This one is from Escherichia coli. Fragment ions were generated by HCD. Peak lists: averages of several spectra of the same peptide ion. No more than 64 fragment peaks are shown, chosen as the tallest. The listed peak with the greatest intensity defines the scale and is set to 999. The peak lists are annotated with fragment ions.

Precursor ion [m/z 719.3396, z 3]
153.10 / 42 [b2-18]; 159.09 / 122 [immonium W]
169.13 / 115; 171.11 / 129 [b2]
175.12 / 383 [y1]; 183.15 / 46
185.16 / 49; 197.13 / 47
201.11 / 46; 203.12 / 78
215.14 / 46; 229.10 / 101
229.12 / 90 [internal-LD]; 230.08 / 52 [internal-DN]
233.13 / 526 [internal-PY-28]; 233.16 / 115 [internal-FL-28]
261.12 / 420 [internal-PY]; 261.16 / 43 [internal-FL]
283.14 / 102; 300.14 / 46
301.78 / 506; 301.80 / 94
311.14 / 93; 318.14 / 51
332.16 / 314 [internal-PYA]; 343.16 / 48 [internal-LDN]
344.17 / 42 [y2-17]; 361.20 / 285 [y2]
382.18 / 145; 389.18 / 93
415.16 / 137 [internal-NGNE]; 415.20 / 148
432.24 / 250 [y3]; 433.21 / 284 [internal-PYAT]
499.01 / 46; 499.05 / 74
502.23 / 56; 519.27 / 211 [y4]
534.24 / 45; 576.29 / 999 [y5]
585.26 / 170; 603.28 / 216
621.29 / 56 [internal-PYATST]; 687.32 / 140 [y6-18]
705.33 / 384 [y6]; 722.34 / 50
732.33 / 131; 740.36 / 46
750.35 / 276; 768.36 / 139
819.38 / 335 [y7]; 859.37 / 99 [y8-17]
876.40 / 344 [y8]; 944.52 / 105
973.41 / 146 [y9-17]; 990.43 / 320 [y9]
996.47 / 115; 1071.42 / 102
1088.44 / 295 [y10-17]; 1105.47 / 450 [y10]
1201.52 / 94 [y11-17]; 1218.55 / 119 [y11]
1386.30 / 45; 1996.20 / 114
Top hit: GIPYATSTFLDNGNEGSAWR
P(correct): 99%
Chemical formula: C95H138N26O32
Monoisotopic mass: 2154.9970 Da
Residues the ladder does not order: G1-I2, P3-F9